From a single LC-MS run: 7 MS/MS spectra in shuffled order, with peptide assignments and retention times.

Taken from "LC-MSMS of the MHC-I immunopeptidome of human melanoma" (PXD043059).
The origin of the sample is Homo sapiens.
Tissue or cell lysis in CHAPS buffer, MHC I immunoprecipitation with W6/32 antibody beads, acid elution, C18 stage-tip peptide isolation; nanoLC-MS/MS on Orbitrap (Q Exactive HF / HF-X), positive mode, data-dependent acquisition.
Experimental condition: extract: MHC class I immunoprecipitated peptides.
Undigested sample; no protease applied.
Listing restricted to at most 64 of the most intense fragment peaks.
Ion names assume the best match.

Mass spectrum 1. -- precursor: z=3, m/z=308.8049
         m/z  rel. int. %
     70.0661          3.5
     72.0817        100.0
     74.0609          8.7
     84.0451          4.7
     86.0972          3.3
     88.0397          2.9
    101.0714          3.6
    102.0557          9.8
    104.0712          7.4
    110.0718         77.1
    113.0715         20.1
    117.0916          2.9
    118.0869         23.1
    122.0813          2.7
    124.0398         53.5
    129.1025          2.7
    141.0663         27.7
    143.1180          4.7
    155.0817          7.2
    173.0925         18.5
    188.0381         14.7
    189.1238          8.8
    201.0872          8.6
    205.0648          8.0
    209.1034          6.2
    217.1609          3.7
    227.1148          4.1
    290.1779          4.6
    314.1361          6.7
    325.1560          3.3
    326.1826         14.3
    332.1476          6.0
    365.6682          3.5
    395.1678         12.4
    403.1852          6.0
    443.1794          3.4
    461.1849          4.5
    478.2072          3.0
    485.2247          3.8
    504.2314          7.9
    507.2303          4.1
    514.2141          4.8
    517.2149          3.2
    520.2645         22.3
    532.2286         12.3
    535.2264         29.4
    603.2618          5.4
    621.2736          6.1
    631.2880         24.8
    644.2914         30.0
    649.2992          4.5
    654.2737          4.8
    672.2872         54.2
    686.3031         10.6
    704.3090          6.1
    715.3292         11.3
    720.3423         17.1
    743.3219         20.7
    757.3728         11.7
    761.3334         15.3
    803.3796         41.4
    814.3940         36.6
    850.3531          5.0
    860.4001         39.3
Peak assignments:
72.0817 → imm V
84.0451 → imm E-H2O
102.0557 → imm E
110.0718 → imm H
118.0869 → y1
141.0663 → b2-CH4SO
189.1238 → y2
205.0648 → b2
325.1560 → y6²⁺
326.1826 → y3
332.1476 → int(GHH)
395.1678 → int(AEGH)
403.1852 → int(GHHA)
520.2645 → y5
535.2264 → b6-CH4SO
631.2880 → y6-H2O
649.2992 → y6
672.2872 → b7-CH4SO
720.3423 → y7
743.3219 → b8-CH4SO
803.3796 → y8-CH4SO
Assignment: GM(+15.99)AEGHHAV
Reliability: 99%
Eluted at 12.0 min

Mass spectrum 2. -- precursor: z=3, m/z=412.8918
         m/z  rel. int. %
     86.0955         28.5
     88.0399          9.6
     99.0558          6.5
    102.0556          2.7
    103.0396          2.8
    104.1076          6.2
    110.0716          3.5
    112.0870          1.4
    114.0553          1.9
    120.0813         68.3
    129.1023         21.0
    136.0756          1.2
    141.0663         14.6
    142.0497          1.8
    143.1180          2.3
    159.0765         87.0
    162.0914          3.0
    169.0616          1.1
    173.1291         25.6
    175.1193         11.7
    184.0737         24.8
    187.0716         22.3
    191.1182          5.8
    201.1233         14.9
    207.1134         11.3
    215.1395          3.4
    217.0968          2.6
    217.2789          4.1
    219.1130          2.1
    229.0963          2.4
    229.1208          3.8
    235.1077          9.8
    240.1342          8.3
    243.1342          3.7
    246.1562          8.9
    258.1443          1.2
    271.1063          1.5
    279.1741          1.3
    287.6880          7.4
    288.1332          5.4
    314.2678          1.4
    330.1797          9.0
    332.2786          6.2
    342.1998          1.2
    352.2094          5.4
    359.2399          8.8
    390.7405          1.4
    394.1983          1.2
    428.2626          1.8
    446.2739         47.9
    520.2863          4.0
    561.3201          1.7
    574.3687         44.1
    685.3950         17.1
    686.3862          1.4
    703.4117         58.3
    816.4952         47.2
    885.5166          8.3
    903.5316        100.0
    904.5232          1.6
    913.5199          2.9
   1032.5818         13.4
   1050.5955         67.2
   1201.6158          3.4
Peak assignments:
86.0955 → imm L/I
88.0399 → a1
102.0556 → imm E
112.0870 → imm R-NH3
120.0813 → imm F
159.0765 → a2
169.0616 → b2-H2O
173.1291 → int(SL-CO)
175.1193 → y1
187.0716 → b2
191.1182 → int(AF-CO)
201.1233 → int(SL)
207.1134 → int(FS-CO)
215.1395 → int(LE-CO)
217.0968 → int(FS-H2O)
219.1130 → int(AF)
235.1077 → int(FS)
240.1342 → int(EK-H2O)
243.1342 → int(LE)
246.1562 → y2
258.1443 → int(EK)
279.1741 → y5-NH3²⁺
287.6880 → y5²⁺
352.2094 → y6²⁺
359.2399 → y3
428.2626 → y4-H2O
446.2739 → y4
561.3201 → y10²⁺
574.3687 → y5
685.3950 → y6-H2O
686.3862 → y6-NH3
703.4117 → y6
816.4952 → y7
885.5166 → y8-H2O
903.5316 → y8
1032.5818 → y9-H2O
1050.5955 → y9
Assignment: DAFSLEKSLAR
Reliability: 99%
Eluted at 62.6 min

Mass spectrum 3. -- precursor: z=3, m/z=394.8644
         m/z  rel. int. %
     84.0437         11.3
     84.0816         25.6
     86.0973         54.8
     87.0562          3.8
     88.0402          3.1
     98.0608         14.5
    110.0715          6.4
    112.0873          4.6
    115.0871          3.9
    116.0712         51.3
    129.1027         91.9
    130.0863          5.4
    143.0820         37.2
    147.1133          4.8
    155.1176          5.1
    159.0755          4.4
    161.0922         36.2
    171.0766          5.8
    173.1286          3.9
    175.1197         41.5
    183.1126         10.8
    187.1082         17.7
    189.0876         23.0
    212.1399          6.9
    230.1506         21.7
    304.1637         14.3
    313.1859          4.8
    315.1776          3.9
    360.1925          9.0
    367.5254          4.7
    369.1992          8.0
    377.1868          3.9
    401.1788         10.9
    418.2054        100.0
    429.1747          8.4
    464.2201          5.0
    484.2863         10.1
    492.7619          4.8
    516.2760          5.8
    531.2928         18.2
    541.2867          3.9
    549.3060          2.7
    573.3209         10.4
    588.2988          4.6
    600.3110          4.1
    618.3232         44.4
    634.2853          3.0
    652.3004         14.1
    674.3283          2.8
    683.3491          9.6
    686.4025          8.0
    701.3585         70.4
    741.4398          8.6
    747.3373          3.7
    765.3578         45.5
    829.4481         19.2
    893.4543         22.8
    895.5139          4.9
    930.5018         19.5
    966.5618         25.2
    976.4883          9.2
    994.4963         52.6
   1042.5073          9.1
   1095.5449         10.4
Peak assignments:
84.0437 → imm E-H2O
84.0816 → imm K-NH3
86.0973 → imm L/I
87.0562 → imm N
112.0873 → imm R-NH3
161.0922 → a2
171.0766 → b2-H2O
175.1197 → y1
189.0876 → b2
212.1399 → int(TK-H2O)
230.1506 → int(TK)
304.1637 → y2
377.1868 → int(TKM(+15.99))
401.1788 → y3-NH3
418.2054 → y3
464.2201 → int(TKM(+15.99)S)
531.2928 → y4
588.2988 → b6-CH4SO
600.3110 → y5-H2O
618.3232 → y5
634.2853 → b6-H2O
652.3004 → b6
701.3585 → y6-CH4SO
765.3578 → y6
893.4543 → y7
930.5018 → y8-CH4SO
976.4883 → y8-H2O
994.4963 → y8
1095.5449 → y9
Assignment: STTKM(+15.99)SLNER
Reliability: 99%
Eluted at 16.0 min

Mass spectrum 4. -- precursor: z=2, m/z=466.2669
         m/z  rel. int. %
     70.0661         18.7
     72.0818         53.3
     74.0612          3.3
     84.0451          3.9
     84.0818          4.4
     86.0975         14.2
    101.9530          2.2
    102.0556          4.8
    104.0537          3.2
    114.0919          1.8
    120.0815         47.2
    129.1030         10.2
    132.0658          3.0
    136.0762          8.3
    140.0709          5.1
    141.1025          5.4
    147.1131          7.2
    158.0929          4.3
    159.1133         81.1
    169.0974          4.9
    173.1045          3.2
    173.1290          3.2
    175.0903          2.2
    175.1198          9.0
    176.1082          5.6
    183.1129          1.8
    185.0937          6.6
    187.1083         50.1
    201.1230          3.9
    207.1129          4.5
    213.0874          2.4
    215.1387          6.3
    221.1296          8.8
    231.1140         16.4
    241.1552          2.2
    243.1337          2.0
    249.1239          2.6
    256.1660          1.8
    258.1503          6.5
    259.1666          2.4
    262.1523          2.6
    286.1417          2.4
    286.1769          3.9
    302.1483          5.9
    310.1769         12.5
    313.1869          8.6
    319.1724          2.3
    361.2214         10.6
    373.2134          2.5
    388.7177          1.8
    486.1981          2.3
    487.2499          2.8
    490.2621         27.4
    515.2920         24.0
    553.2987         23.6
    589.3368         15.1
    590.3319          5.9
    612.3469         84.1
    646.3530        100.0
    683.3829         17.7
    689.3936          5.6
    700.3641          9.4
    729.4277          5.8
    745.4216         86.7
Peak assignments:
72.0818 → imm V
84.0451 → imm E-H2O
102.0556 → imm E
158.0929 → y1-NH3
159.1133 → a2
169.0974 → b2-H2O
175.1198 → y1
187.1083 → b2
256.1660 → int(VVG)
262.1523 → y2
286.1417 → int(GVE)
286.1769 → b3
361.2214 → y3
373.2134 → y7²⁺
490.2621 → y4
553.2987 → b6-H2O
589.3368 → y5
646.3530 → y6
745.4216 → y7
Assignment: SVVGVEVSR
Reliability: 99%
Looks chimeric with: FTAPPVSGR [z=2] - b2 249.1239, y3 319.1724, y5 515.2920, y6 612.3469, y7 683.3829, b7 700.3641
Eluted at 43.3 min

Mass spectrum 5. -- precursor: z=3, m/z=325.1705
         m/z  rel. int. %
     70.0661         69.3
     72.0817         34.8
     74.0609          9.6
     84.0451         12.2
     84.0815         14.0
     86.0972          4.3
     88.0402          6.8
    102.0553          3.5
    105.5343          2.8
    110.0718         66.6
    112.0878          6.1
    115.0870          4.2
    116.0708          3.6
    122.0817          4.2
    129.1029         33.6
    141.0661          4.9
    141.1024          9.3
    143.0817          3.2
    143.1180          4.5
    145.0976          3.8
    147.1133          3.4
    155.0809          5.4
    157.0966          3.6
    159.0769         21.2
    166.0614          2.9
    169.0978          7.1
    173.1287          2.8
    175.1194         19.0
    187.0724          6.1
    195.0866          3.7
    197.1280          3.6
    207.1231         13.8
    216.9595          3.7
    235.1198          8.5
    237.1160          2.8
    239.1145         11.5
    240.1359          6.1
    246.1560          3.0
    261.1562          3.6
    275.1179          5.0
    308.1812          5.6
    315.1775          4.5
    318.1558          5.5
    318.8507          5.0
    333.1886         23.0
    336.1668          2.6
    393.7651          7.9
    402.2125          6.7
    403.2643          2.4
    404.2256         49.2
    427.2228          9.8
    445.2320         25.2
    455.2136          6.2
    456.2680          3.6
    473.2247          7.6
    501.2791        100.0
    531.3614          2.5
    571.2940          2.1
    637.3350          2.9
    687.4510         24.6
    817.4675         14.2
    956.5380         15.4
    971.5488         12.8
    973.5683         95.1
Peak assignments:
70.0661 → imm P
74.0609 → imm T
110.0718 → imm H
112.0878 → imm R-NH3
115.0870 → int(AA-CO)
141.0661 → int(AS-H2O)
141.1024 → int(PA-CO)
143.0817 → int(AA)
159.0769 → int(AS)
169.0978 → int(PA)
175.1194 → y1
207.1231 → int(PH-CO)
235.1198 → int(PH)
237.1160 → b4²⁺
239.1145 → b2
240.1359 → int(PAA)
315.1775 → y3-H2O
318.1558 → b3-H2O
333.1886 → y3
336.1668 → b3
404.2256 → y4
445.2320 → a4
455.2136 → b4-H2O
473.2247 → b4
501.2791 → y5
Assignment: HTPHPAASR
Reliability: 99%
Eluted at 11.3 min

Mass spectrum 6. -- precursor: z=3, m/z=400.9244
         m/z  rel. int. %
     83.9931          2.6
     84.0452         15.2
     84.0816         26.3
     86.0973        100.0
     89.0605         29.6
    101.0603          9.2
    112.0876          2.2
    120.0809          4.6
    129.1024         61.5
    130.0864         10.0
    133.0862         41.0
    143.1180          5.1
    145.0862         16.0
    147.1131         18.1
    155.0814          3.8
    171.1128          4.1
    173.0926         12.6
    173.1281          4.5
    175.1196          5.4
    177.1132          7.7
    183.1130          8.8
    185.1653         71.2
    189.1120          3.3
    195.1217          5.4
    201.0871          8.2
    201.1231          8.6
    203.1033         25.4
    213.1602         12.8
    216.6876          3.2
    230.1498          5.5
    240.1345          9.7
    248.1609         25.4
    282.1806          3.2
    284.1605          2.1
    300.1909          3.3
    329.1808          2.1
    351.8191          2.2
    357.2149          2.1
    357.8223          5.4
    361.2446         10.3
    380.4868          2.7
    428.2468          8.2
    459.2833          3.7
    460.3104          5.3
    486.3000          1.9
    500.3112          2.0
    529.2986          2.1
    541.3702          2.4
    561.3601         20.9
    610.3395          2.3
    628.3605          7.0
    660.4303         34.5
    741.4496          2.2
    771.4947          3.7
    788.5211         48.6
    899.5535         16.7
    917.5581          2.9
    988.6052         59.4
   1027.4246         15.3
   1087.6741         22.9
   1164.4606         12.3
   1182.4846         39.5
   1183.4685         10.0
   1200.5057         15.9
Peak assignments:
84.0452 → imm E-H2O
84.0816 → imm K-NH3
86.0973 → imm L/I
129.1024 → y1-H2O
130.0864 → y1-NH3
143.1180 → int(VA-CO)
147.1131 → y1
171.1128 → int(VA)
173.0926 → int(AE-CO)
173.1281 → int(VT-CO)
183.1130 → int(VT-H2O)
185.1653 → a2
201.0871 → int(AE)
201.1231 → int(VT)
213.1602 → b2
230.1498 → y2-H2O
248.1609 → y2
282.1806 → int(VTV-H2O)
300.1909 → int(VTV)
329.1808 → int(AEK)
357.2149 → int(EKV)
361.2446 → y3
459.2833 → y8²⁺
460.3104 → y4
561.3601 → y5
660.4303 → y6
741.4496 → b7
771.4947 → y7-NH3
788.5211 → y7
899.5535 → y8-H2O
917.5581 → y8
988.6052 → y9
1087.6741 → y10
Assignment: LVAEKVTVITK
Reliability: 99%
Eluted at 46.8 min

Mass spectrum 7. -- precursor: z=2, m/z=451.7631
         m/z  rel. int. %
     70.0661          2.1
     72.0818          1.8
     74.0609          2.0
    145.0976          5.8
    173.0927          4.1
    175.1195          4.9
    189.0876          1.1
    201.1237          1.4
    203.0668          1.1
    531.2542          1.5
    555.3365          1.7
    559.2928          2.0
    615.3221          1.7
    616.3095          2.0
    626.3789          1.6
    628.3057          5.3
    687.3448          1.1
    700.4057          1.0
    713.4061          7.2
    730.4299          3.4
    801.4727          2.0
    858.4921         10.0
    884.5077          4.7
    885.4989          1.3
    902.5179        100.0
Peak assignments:
74.0609 → a1
145.0976 → a2
173.0927 → b2
175.1195 → y1
555.3365 → y4-NH3
615.3221 → b6
626.3789 → y5-NH3
713.4061 → y6-NH3
730.4299 → y6
801.4727 → y7
902.5179 → prec
Assignment: TASAQRIR
Reliability: 99%
Eluted at 16.5 min